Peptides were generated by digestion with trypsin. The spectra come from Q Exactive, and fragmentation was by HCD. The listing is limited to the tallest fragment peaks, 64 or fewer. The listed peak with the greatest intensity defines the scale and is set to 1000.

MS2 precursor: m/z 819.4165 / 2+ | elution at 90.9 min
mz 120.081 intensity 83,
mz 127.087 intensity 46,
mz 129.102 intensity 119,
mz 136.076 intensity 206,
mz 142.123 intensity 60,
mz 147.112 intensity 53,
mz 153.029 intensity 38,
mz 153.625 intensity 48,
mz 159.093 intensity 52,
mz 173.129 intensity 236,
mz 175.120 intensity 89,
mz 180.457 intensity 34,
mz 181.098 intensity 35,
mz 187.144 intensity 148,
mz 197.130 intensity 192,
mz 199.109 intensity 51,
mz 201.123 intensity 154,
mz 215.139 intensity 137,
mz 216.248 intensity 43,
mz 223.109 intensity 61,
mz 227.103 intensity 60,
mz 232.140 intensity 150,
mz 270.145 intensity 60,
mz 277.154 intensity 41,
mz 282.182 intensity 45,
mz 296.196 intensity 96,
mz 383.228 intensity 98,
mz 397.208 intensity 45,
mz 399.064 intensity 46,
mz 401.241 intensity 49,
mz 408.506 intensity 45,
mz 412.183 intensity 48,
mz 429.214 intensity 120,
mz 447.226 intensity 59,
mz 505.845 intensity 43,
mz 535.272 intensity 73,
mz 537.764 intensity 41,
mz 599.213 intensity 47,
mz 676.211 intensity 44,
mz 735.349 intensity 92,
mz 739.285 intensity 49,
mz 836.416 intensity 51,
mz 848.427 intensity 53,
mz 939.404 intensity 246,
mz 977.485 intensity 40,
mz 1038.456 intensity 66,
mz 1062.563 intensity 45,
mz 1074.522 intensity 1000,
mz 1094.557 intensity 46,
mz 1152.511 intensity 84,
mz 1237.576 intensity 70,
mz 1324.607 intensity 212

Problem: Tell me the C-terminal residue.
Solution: Residue: arginine (R).

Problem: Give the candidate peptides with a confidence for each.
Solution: LTVSYPEIAEMQTR
Match confidence: 99%
Alternative assignments: none close

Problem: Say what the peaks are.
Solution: 136.076 (immonium Y), 173.129 (internal TV-CO), 175.120 (y1), 187.144 (a2), 197.130 (b2-H2O), 199.109 (internal PE-CO), 201.123 (internal TV), 215.139 (b2), 227.103 (internal PE), 296.196 (b3-H2O), 383.228 (b4-H2O), 401.241 (b4), 447.226 (internal VSYP), 535.272 (y4), 537.764 (y9++), 735.349 (y6), 848.427 (y7), 977.485 (y8), 1074.522 (y9), 1237.576 (y10), 1324.607 (y11)